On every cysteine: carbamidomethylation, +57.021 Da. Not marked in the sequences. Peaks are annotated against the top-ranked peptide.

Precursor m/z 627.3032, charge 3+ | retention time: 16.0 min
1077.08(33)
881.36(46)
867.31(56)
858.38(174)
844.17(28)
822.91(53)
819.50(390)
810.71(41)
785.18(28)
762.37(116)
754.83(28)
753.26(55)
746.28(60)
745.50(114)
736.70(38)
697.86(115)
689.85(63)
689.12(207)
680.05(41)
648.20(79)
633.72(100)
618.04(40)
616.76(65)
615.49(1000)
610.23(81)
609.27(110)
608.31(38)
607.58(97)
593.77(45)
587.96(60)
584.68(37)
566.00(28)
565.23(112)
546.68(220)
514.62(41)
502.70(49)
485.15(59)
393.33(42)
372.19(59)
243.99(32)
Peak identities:
372.19  y4
485.15  y5
648.20  y6
785.18  y7
393.33  y7^2
514.62  y9^2
565.23  y10^2
633.72  y11^2
697.86  y12^2
762.37  y13^2
819.50  y14^2
546.68  y14^3
616.76  b10^2
754.83  b12^2
753.26  y13-18^2
607.58  b10-18^2
858.38  b15-18^2
Ranked matches:
  EINEQHTNEHYLPGAK (almost certain, 99%)
Mods: none; Formula: C81H122N24O28; Monoisotopic mass: 1878.8860 Da; Precursor error: +0.9 ppm; Intensity explained: 44%; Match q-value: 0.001; Taxon: Trichococcus patagoniensis; Stretches of unproven order: E1-I2, N8-E9, P13-K16

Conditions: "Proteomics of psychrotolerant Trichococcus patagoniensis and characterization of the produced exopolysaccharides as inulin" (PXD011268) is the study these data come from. The sample is from Trichococcus patagoniensis. Recorded for this sample: strain: DSM 18806T; material: cells; treatment: growth at 0 °C; extract: French press lysate, in-gel tryptic digest; fraction: gel slice c. Enzyme used for proteolysis: trypsin. Instrument used: LTQ Orbitrap. Fragmentation used: CID. Fragment m/z values are accurate only to about 0.5.